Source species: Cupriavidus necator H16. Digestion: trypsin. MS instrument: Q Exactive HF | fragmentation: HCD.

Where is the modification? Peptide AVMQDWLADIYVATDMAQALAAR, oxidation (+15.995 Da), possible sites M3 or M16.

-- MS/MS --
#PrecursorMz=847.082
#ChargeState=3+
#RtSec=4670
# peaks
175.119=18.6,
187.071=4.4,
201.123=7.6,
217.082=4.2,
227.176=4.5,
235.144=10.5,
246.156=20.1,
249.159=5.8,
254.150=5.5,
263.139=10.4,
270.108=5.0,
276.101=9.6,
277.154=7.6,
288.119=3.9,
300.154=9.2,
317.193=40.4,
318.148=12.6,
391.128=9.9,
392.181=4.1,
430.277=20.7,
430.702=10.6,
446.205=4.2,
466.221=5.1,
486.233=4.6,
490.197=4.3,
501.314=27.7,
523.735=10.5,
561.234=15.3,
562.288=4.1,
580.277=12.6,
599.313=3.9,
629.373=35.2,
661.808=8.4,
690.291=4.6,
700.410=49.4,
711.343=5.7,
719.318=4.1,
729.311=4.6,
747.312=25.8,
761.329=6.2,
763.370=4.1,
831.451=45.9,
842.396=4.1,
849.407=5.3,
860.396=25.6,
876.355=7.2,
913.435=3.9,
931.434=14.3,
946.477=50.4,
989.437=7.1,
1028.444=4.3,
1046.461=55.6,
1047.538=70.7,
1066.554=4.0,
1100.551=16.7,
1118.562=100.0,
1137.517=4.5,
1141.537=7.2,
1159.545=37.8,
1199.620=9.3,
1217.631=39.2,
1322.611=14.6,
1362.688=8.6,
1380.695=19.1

The answer is M3, corresponding to AVM(+15.99)QDWLADIYVATDMAQALAAR. The evidence from y9 at 946.477, b9 at 1046.461 and y11 at 1118.562 fits M3 and not M16.

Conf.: 0.99
Interpreted peaks:
ion	m/z
y1	175.119
AD internal	187.071
TD internal	217.082
YV-CO internal	235.144
y2	246.156
IY-CO internal	249.159
b3-CH4SO	254.150
YV internal	263.139
ATD-H2O internal	270.108
M(+15.99)Q internal	276.101
IY internal	277.154
ATD internal	288.119
LAD internal	300.154
y3	317.193
b3	318.148
M(+15.99)QD internal	391.128
DIY internal	392.181
y4	430.277
b4	446.205
DWLA internal	486.233
VM(+15.99)QD internal	490.197
y5	501.314
b5	561.234
y6	629.373
y7	700.410
a6	719.318
b6	747.312
y8	831.451
b7	860.396
b8	931.434
y9	946.477
b9-H2O	1028.444
b9	1046.461
y11-H2O	1100.551
y11	1118.562
b10-H2O	1141.537
b10	1159.545
y12-H2O	1199.620
y12	1217.631
b11	1322.611
y13-H2O	1362.688
y13	1380.695